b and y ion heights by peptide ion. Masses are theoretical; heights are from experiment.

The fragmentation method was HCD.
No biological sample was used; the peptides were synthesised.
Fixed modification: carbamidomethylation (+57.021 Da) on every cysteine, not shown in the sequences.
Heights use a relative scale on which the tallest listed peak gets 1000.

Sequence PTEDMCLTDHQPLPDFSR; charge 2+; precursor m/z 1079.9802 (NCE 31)
<pre>
{175.119, 169} [y1]
{262.151, 68} [y2]
{409.219, 339} [y3]
{443.177, 271} [b4]
{524.246, 34} [y4]
{574.218, 85} [b5]
{621.299, 491} [y5]
{734.248, 85} [b6]
{734.383, 68} [y6]
{793.375, 34} [y13^2+]
{831.436, 1000} [y7]
{858.895, 136} [y14^2+]
{959.495, 169} [y8]
{980.930, 68} [y16^2+]
{1031.454, 68} [y17^2+]
{1063.407, 85} [b9]
{1096.553, 339} [y9]
{1200.466, 153} [b10]
{1211.580, 153} [y10]
{1312.628, 203} [y11]
{1328.525, 288} [b11]
{1425.712, 119} [y12]
{1538.661, 136} [b13]
{1585.743, 119} [y13]
{1716.783, 34} [y14]
{1750.741, 34} [b15]
</pre>

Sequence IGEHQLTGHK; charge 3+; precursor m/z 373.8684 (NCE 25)
<pre>
{147.113, 50} [y1]
{171.113, 20} [b2]
{284.172, 20} [y2]
{341.193, 30} [y3]
{410.725, 210} [y7^2+]
{437.214, 10} [b4]
{442.241, 60} [y4]
{475.246, 40} [y8^2+]
{503.757, 1000} [y9^2+]
{555.325, 60} [y5]
{565.273, 40} [b5]
{683.383, 50} [y6]
{820.442, 20} [y7]
</pre>

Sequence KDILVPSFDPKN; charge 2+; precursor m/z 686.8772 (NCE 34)
<pre>
{133.061, 90} [y1]
{244.129, 300} [b2]
{261.156, 130} [y2]
{357.213, 250} [b3]
{358.208, 1000} [y3]
{470.297, 190} [b4]
{473.235, 50} [y4]
{569.366, 560} [b5]
{620.304, 30} [y5]
{707.336, 20} [y6]
{804.389, 580} [y7]
{900.519, 20} [b8]
{903.457, 120} [y8]
{1015.546, 130} [b9]
{1016.541, 80} [y9]
{1244.652, 20} [y11]
</pre>

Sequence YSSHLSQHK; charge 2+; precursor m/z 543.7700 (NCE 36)
<pre>
{147.113, 1000} [y1]
{251.103, 190} [b2]
{284.172, 710} [y2]
{375.206, 530} [y6^2+]
{418.722, 320} [y7^2+]
{462.238, 470} [y8^2+]
{475.194, 270} [b4]
{499.262, 830} [y4]
{588.278, 270} [b5]
{612.346, 850} [y5]
{675.310, 300} [b6]
{749.405, 240} [y6]
{803.368, 230} [b7]
{836.437, 350} [y7]
{923.469, 260} [y8]
{940.427, 210} [b8]
</pre>

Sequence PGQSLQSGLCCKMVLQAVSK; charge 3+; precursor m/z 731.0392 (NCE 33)
<pre>
{147.113, 461} [y1]
{155.081, 385} [b2]
{234.145, 1000} [y2]
{283.140, 673} [b3]
{333.213, 269} [y3]
{370.172, 250} [b4]
{404.250, 308} [y4]
{483.256, 135} [b5]
{532.309, 250} [y5]
{582.317, 96} [y10^2+]
{611.315, 250} [b6]
{645.393, 461} [y6]
{662.333, 96} [y11^2+]
{744.461, 269} [y7]
{747.385, 77} [y13^2+]
{773.862, 173} [b14^2+]
{790.901, 461} [y14^2+]
{868.452, 115} [b9]
{875.502, 404} [y8]
{911.473, 250} [y16^2+]
{954.989, 269} [y17^2+]
{1047.529, 269} [y19^2+]
{1323.658, 77} [y11]
</pre>

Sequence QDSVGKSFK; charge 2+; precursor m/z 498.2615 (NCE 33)
<pre>
{147.113, 910} [y1]
{244.093, 150} [b2]
{294.181, 200} [y2]
{331.125, 40} [b3]
{333.203, 80} [y6^2+]
{376.719, 150} [y7^2+]
{381.213, 400} [y3]
{434.232, 40} [y8^2+]
{509.308, 100} [y4]
{566.330, 1000} [y5]
{665.398, 220} [y6]
{752.430, 440} [y7]
{867.457, 240} [y8]
</pre>

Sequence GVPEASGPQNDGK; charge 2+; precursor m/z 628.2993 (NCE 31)
<pre>
{147.113, 50} [y1]
{157.097, 20} [b2]
{204.134, 80} [y2]
{319.161, 20} [y3]
{433.204, 40} [y4]
{454.230, 10} [b5]
{550.254, 1000} [y11^2+]
{658.315, 110} [y6]
{715.337, 160} [y7]
{802.369, 230} [y8]
{873.406, 380} [y9]
{1002.449, 150} [y10]
{1099.501, 120} [y11]
</pre>

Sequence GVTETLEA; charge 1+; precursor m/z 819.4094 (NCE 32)
<pre>
{157.097, 333} [b2]
{219.098, 369} [y2]
{258.145, 1000} [b3]
{387.187, 857} [b4]
{488.235, 667} [b5]
{601.319, 322} [b6]
</pre>

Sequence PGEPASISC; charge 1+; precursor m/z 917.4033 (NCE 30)
<pre>
{155.081, 60} [b2]
{266.081, 150} [y2]
{284.124, 640} [b3]
{381.177, 130} [b4]
{452.214, 420} [b5]
{539.246, 420} [b6]
{634.286, 1000} [y6]
{652.330, 320} [b7]
{739.362, 170} [b8]
</pre>

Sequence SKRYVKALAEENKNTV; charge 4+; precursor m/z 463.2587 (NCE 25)
<pre>
{118.086, 240} [y1]
{219.134, 110} [y2]
{288.161, 20} [y5^2+]
{316.199, 20} [b8^3+]
{317.687, 20} [b5^2+]
{333.177, 10} [y3]
{339.878, 90} [b9^3+]
{381.735, 110} [b6^2+]
{382.893, 280} [b10^3+]
{417.204, 10} [y7^2+]
{417.253, 100} [b7^2+]
{425.907, 190} [b11^3+]
{461.272, 130} [y4]
{463.921, 20} [b12^3+]
{473.795, 270} [b8^2+]
{506.619, 70} [b13^3+]
{509.314, 430} [b9^2+]
{535.299, 20} [b4]
{544.634, 260} [b14^3+]
{545.634, 10} [y14^3+]
{573.835, 640} [b10^2+]
{575.315, 300} [y5]
{578.316, 1000} [b15^3+]
{634.367, 40} [b5]
{638.356, 210} [b11^2+]
{695.378, 120} [b12^2+]
{704.357, 150} [y6]
{759.425, 220} [b13^2+]
{762.462, 30} [b6]
{816.447, 20} [b14^2+]
{833.499, 30} [b7]
</pre>

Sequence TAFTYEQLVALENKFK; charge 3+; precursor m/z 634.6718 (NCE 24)
<pre>
{173.092, 340} [b2]
{294.181, 10} [y2]
{320.160, 60} [b3]
{421.208, 20} [b4]
{425.245, 10} [y7^2+]
{536.319, 10} [y4]
{659.872, 60} [y11^2+]
{665.362, 30} [y5]
{741.404, 220} [y12^2+]
{778.446, 30} [y6]
{791.927, 390} [y13^2+]
{849.483, 80} [y7]
{865.462, 1000} [y14^2+]
{900.980, 70} [y15^2+]
{948.551, 40} [y8]
{1061.635, 10} [y9]
</pre>